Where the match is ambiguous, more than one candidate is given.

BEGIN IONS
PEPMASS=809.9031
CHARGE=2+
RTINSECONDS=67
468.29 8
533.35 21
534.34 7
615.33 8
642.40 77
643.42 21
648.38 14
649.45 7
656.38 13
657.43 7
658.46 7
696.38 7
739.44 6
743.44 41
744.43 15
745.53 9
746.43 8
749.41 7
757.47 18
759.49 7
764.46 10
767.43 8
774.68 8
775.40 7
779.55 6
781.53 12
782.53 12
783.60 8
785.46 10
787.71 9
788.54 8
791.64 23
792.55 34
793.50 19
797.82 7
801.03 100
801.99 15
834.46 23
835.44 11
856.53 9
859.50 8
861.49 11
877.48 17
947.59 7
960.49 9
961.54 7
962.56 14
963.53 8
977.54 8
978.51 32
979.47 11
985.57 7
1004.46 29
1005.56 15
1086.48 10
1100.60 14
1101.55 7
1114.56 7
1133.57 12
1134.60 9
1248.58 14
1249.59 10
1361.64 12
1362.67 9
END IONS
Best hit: EKIDEGLWDTLSGR - confident
Modifications: none
Chemical formula: C70H111N19O25
Calculated monoisotopic mass: 1617.7999 Da
Precursor error: -5.1 ppm
Share of listed intensity explained: 37%
Stretches of unproven order: E1-K2, T10-R14
Annotation: y5 533.35 | y6 648.38 | y7 834.46 | y8 947.59 | y9 1004.46 | y10 1133.57 | y11 1248.58 | y12 1361.64 | b5 615.33 | b7 785.46 | b9 1086.48 | b4-H2O 468.29 | b7-H2O 767.43 | precursor-H2O^2+ 801.03 | y5 isotope 534.34 | y6 isotope 649.45 | y7 isotope 835.44 | y9 isotope 1005.56 | y10 isotope 1134.60 | y11 isotope 1249.59 | y12 isotope 1362.67

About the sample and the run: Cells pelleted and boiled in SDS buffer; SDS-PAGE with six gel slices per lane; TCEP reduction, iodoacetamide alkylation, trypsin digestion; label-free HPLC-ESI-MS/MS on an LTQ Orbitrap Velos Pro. Proteins were subjected to digestion with trypsin. Instrument used: LTQ Orbitrap Velos. Fragment m/z values are accurate only to about 0.5.